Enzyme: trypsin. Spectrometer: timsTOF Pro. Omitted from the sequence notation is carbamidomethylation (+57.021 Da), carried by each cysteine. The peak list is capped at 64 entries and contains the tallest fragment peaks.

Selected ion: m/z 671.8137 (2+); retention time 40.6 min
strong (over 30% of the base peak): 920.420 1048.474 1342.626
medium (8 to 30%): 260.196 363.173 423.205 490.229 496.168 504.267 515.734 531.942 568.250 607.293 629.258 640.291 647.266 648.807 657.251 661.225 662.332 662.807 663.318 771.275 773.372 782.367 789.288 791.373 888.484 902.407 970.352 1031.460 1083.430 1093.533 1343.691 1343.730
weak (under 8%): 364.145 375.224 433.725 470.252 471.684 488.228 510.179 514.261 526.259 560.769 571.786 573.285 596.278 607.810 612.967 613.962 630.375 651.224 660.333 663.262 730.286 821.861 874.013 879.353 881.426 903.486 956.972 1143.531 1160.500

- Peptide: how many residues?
  Peptide length = 11 residues.

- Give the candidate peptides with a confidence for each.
  FFQEEGTEDLK
ID confidence: 99%

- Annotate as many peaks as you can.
  y2 at 260.196 | y3 at 375.224 | b3 at 423.205 | y4 at 504.267 | y9-H2O^2 at 515.734 | y6 at 662.332 | parent-H2O^2 at 662.807 | y7-H2O at 773.372 | y7 at 791.373 | y8-H2O at 902.407 | y8 at 920.420 | y9-NH3 at 1031.460 | y9 at 1048.474 | b9 at 1083.430

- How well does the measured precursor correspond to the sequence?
  m/z calculated: 671.8117. Resulting error: +3.0 ppm.

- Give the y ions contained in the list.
  y2, y3, y4, y6, y7, y8 and y9.